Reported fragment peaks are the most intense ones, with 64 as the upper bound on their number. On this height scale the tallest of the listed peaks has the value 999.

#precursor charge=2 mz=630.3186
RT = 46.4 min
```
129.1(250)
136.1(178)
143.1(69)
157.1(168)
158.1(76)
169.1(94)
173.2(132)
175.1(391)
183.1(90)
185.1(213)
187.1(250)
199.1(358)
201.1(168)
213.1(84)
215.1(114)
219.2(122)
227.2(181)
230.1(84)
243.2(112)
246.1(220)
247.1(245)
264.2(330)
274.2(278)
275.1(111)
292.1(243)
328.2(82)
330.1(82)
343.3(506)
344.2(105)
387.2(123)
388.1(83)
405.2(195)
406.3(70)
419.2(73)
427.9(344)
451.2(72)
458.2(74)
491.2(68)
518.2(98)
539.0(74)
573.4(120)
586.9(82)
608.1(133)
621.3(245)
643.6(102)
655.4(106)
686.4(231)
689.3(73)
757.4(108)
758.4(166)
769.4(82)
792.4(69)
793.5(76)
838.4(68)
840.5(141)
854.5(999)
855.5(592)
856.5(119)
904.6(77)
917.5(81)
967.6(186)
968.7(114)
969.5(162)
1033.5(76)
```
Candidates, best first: {"LLEAM(ox)IDDPAR": "near certain"}
PTMs: oxidation on M5
Elemental formula: C53H90N14O19S
Theoretical neutral mass: 1258.6227 Da
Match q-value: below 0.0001
Source protein: Linear gramicidin synthetase subunit D (mps2, Q3L891)
Location: 1492-1502
Neutral mass: 1258.623 Da
Peak annotations: 157.1 y1-H2O, 175.1 y1, 199.1 a2, 227.2 b2, 246.1 y2, 328.2 a3, 343.3 y3, 458.2 y4, 573.4 y5, 621.3 precursor-H2O++, 686.4 y6, 904.6 y8, 917.5 b8, 1033.5 y9

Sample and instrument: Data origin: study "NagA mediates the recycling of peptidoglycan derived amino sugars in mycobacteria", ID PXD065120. Sample: Mycolicibacterium smegmatis. Experimental condition: material: whole cells; medium: Middlebrook 7H9; time: mid-exponential phase (OD600 0.8); genotype: wild type. The proteins were cleaved with trypsin. The mass spectrometer was Orbitrap Fusion. Expect fragment mass errors of up to 0.5 m/z.